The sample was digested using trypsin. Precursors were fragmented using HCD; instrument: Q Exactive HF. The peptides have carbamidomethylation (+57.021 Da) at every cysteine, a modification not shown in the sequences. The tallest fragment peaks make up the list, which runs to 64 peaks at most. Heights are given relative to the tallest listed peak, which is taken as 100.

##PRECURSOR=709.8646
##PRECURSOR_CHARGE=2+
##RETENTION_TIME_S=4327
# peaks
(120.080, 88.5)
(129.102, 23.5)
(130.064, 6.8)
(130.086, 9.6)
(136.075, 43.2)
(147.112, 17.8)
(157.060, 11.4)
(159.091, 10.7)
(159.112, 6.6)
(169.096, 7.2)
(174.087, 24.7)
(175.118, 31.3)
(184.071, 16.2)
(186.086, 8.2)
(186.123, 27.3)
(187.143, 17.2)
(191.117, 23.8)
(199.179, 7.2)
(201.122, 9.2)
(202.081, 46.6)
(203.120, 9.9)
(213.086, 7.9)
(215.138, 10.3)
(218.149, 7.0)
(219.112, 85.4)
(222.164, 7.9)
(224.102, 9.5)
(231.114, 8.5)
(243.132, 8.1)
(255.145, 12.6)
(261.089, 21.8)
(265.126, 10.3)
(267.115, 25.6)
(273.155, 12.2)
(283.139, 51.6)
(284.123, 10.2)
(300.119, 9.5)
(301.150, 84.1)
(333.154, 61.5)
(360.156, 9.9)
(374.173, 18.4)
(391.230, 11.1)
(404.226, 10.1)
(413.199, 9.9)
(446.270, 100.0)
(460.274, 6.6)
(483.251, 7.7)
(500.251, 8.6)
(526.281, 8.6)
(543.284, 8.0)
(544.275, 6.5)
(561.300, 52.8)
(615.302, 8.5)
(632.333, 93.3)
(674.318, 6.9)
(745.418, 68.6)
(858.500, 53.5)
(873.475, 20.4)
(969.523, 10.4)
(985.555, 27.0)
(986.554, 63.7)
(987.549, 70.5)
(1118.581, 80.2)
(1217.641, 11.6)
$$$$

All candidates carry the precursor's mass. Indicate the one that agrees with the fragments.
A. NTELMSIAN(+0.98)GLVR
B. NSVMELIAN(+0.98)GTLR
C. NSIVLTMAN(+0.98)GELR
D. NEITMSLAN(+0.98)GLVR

Pick B, NSVMELIAN(+0.98)GTLR.

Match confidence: 99%
What each peak is: a2 = 174.09 | y1 = 175.12 | b2-H2O = 184.07 | int. TL-CO = 187.14 | b2 = 202.08 | int. VM-CO = 203.12 | int. TL = 215.14 | int. VM = 231.11 | int. EL = 243.13 | int. ME = 261.09 | a3 = 273.16 | b3-H2O = 283.14 | b3-NH3 = 284.12 | b3 = 301.15 | int. VME = 360.16 | int. MEL = 374.17 | y4 = 446.27 | y5-H2O = 543.28 | y5-NH3 = 544.28 | y5 = 561.30 | y6-NH3 = 615.30 | y6 = 632.33 | b6 = 674.32 | y7 = 745.42 | y8 = 858.50 | y9-H2O = 969.52 | y9 = 987.55 | y10 = 1118.58 | y11 = 1217.64